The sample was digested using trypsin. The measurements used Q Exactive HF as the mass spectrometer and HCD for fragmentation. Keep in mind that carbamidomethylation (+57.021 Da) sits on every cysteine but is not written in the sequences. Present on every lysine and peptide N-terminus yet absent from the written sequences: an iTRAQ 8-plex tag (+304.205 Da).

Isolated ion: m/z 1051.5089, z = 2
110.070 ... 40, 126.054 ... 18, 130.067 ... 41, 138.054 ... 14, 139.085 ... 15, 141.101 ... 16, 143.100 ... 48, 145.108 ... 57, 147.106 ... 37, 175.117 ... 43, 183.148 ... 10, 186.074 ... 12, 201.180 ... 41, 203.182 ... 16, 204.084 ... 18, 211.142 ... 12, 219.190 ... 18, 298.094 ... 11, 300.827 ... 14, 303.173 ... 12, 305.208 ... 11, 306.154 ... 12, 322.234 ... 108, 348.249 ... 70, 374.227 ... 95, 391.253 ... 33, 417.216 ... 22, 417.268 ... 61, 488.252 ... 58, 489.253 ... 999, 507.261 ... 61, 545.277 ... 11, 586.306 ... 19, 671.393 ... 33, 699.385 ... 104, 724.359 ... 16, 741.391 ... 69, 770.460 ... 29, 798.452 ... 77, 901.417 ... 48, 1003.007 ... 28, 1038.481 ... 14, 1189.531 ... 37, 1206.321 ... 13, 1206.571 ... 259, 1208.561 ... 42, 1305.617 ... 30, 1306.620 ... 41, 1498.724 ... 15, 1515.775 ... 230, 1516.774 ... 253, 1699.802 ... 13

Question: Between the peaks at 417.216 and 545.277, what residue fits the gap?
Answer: The distance between the peaks is 128.061, which fits the residue mass of glutamine (Q), 128.059.

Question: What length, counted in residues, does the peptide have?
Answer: Residue count: 15.

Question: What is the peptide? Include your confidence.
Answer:
1) S(ph)DPIVPAHCPVQNQR [99%]

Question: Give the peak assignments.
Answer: 110.07 is imm H; 175.12 is y1+; 183.15 is int. PI-CO; 211.14 is int. PI; 298.09 is int. HC; 303.17 is y2+; 305.21 is whole tag; 306.15 is int. PAH; 417.22 is y3+; 489.25 is b2-H3PO4+; 545.28 is y4+; 586.31 is b3-H3PO4+; 699.39 is b4-H3PO4+; 724.36 is y6-NH3+; 741.39 is y6+; 798.45 is b5-H3PO4+; 901.42 is y7+; 1038.48 is y8+; 1189.53 is y10-NH3+; 1206.57 is y10+; 1305.62 is y11+; 1306.62 is y11+ isotope; 1498.72 is y13-NH3+; 1515.78 is y13+; 1516.77 is y13+ isotope

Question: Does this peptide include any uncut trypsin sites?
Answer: Count: 0.

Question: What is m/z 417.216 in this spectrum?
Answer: Assignment for m/z 417.216: y3+, i.e. the last 3 residues (NQR), charge 1+.

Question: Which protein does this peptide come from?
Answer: AT05366p (bs29f09.y1, Q86BK2), residues 184 to 198 (shared; other genes: 1).